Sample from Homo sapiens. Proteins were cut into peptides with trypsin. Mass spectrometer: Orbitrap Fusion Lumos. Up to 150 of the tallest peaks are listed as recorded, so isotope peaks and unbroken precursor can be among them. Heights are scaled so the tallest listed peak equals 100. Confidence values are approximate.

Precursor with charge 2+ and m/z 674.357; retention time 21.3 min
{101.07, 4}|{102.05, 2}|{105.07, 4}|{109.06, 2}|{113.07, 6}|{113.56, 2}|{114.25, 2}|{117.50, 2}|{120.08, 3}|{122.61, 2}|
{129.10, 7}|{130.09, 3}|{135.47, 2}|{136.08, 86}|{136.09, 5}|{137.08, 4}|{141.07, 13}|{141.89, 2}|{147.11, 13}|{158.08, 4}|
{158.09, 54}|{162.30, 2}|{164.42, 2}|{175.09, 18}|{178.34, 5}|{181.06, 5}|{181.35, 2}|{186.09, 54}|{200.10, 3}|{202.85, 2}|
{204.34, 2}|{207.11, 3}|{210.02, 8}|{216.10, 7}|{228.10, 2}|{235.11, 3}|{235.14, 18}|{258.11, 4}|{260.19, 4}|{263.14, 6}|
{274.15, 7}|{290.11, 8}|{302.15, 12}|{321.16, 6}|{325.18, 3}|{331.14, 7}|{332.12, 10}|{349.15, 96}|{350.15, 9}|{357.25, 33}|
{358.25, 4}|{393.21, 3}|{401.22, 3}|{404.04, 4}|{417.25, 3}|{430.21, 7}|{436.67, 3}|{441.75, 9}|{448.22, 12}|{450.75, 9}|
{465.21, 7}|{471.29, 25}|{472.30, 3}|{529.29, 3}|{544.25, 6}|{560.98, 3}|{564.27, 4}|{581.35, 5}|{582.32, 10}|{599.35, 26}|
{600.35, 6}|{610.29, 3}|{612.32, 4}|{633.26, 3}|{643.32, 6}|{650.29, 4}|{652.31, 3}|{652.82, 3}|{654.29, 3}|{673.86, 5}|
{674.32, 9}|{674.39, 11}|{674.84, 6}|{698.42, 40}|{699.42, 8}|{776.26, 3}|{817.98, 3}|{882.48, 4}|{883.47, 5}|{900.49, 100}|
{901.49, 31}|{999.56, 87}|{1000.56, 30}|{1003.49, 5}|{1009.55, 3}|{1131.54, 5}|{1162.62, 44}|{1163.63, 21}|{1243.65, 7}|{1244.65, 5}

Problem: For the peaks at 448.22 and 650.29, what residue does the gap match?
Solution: Gap of 202.07 observed, consistent with residue mass 202.07 for tryptophan (W) with oxidation.

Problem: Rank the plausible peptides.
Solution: NAYVW[+15.9949]VQNPLK - 90%

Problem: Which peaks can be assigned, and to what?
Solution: y_7 at 900.49, b_3 at 349.15, y_8 at 999.56, Imm-Y at 136.08, b_2 at 186.09, a_2 at 158.09, y_9 at 1162.62, y_6 at 698.42, y_3 at 357.25, y_7 iso1 at 901.49, y_8 iso1 at 1000.56, y_5 at 599.35, y_4 at 471.29, y_9 iso1 at 1163.63, internal YV-CO at 235.14, y_1 at 147.11, internal VW[+15.9949] at 302.15, b_4 at 448.22, y_5-NH3 at 582.32, b_3-NH3 at 332.12, b_3 iso1 at 350.15, y_7^2 at 450.75, y_6 iso1 at 699.42, y_1-H2O at 129.10, internal YVW[+15.9949] at 465.21, b_4-H2O at 430.21, b_3-H2O at 331.14, internal VW[+15.9949]-CO at 274.15, internal W[+15.9949]VQN at 544.25, internal YV at 263.14, a_3 at 321.16, y_5 iso1 at 600.35, y_7-NH3 at 883.47, Imm-Q at 101.07, Imm-Y iso1 at 137.08, b_5 at 650.29, y_2 at 260.19, y_3 iso1 at 358.25, y_1-NH3 at 130.09, internal AY at 235.11, b_5-NH3 at 633.26, internal AY-CO at 207.11, y_4 iso1 at 472.30, internal VW[+15.9949]V at 401.22, internal NPL at 325.18